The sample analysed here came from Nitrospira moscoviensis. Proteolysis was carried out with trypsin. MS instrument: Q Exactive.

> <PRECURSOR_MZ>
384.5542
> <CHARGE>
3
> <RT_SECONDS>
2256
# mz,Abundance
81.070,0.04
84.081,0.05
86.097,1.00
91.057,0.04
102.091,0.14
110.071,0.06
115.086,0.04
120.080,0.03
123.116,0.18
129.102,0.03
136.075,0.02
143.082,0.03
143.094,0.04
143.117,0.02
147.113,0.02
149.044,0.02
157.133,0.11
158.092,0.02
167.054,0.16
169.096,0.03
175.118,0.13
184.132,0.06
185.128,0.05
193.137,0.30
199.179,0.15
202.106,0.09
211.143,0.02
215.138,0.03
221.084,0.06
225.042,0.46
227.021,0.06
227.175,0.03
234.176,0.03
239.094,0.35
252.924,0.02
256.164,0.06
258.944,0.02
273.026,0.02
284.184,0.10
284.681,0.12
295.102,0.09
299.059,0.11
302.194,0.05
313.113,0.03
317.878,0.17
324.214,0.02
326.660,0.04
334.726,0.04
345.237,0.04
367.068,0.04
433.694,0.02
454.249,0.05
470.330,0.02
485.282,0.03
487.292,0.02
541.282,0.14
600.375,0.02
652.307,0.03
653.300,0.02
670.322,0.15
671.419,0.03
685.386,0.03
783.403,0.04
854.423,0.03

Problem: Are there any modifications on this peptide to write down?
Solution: No, none.

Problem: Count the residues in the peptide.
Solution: 11 residues.

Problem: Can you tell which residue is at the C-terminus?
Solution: Arginine, written R.

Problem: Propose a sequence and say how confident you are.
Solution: ILAAIESAAHR (confidence 0.99)

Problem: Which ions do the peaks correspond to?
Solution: 86.10 is imm L/I, 670.32 is y6, 199.18 is a2, 541.28 is y5, 175.12 is y1, 110.07 is imm H, 256.16 is internal LAA, 454.25 is y4, 783.40 is y7, 326.66 is y6-H2O^2, 652.31 is y6-H2O, 227.18 is b2, 653.30 is y6-NH3, 158.09 is y1-NH3

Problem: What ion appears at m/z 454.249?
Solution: m/z: 454.249 | Ion: y4 | Description: the last 4 residues (AAHR), charge 1+

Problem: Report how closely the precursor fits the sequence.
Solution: Compared with the calculated m/z (384.5559), the error amounts to -4.4 ppm.

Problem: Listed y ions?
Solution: y1, y4, y5, y6 and y7.